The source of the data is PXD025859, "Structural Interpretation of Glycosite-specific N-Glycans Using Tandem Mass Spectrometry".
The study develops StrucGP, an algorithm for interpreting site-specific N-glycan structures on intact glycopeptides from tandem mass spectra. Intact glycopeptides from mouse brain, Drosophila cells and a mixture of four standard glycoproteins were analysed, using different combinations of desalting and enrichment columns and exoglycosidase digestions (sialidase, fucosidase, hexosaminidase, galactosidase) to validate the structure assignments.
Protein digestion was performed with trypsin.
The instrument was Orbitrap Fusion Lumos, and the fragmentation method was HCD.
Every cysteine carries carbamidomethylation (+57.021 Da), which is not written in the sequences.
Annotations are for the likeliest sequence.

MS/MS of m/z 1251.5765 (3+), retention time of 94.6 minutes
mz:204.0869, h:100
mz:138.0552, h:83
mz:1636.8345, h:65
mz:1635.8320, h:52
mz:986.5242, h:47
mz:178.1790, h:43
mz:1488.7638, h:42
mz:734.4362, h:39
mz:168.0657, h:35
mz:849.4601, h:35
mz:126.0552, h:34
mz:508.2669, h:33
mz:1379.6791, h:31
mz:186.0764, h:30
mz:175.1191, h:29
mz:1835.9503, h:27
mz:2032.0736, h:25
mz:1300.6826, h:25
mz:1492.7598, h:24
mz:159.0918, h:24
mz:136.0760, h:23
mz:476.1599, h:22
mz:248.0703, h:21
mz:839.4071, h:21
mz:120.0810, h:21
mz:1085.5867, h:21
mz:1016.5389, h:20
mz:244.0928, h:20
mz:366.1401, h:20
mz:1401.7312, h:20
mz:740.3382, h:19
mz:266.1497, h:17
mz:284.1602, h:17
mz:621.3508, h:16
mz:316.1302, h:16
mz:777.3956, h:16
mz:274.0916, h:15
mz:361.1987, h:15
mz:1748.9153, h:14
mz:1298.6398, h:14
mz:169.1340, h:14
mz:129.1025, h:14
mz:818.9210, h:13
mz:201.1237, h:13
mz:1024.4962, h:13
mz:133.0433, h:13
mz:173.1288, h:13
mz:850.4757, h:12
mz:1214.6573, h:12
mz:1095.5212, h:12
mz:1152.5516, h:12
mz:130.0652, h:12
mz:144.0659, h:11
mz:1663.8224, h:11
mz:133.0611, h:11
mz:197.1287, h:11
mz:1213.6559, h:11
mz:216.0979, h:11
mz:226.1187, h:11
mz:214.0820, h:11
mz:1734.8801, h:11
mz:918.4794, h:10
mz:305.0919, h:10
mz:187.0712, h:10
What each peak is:
y1 +R: 175.1191
y2 +W: 361.1987
y3 +F: 508.2669
y4 +I: 621.3508
y5 +L: 734.4362
y6 +D: 849.4601
y7 +H: 986.5242
y8 +V: 1085.5867
y9 +Q: 1213.6559
y10 +S: 1300.6826
y11 +T: 1401.7312
y12 +S: 1488.7638
y13 +F: 1635.8320
y14 +I: 1748.9153
y15 +S: 1835.9503
y15++: 918.4794
y17 +PV: 2032.0736
y17++: 1016.5389
b2 +SC: 248.0703
b3 +G: 305.0919
int PVS-H2O: 266.1497
int PVS: 284.1602
imm. F: 120.0810
imm. C(cam): 133.0433
imm. W: 159.0918
y9 isotope: 1214.6573
y13 isotope: 1636.8345
Interpretation: SCGSSCADSFVSSSSSQPVSIFSTSQVHDLIFWR
Match probability: 0.95
Close rivals: none
PTMs: only the fixed ones
Monoisotopic mass: 3751.6883 Da
Precursor mass error: +5.2 ppm